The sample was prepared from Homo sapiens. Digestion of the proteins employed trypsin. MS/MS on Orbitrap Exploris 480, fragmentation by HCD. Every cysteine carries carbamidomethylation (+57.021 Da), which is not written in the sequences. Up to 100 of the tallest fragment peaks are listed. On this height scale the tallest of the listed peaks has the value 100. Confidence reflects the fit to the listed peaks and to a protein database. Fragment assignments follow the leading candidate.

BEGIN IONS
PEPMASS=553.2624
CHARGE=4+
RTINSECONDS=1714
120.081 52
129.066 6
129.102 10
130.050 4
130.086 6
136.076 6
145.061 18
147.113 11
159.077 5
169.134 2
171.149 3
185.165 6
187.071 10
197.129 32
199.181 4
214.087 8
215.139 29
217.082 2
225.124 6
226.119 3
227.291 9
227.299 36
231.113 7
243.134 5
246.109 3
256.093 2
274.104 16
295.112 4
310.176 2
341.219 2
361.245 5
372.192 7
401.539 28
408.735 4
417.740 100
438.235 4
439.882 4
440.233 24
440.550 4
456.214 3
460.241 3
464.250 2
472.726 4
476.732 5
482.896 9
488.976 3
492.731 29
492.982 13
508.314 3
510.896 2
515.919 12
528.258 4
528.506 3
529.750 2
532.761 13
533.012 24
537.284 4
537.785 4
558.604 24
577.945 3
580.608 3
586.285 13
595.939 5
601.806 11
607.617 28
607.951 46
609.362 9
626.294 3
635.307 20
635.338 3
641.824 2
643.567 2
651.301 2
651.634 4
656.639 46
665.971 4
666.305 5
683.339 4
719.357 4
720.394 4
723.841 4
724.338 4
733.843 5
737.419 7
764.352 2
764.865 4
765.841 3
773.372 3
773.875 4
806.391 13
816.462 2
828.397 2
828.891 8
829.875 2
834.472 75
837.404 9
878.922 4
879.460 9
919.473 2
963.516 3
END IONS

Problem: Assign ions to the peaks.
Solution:
* 120.081 = Imm-F
* 129.102 = y1-H2O
* 130.086 = y1-NH3
* 136.076 = Imm-Y
* 147.113 = y1
* 215.139 = a2
* 225.124 = b2-H2O
* 243.134 = b2
* 310.176 = y2
* 372.192 = b3-H2O
* 401.539 = y9+++
* 438.235 = y3
* 439.882 = y10+++
* 482.896 = y11+++
* 492.731 = y15++++
* 492.982 = y15++++ isotope
* 515.919 = y12+++
* 537.284 = y8++
* 537.785 = y8++ isotope
* 558.604 = y13+++
* 601.806 = y9++
* 607.617 = y14+++
* 607.951 = y14+++ isotope
* 656.639 = y15+++
* 723.841 = y11++
* 724.338 = y11++ isotope
* 764.865 = y12-NH3++
* 773.372 = y12++
* 773.875 = y12++ isotope
* 828.397 = y13-H2O++
* 828.891 = y13-NH3++
* 837.404 = y13++

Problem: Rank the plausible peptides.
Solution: EIFM[+15.9949]QVEDERRHADQYK (confidence 0.99)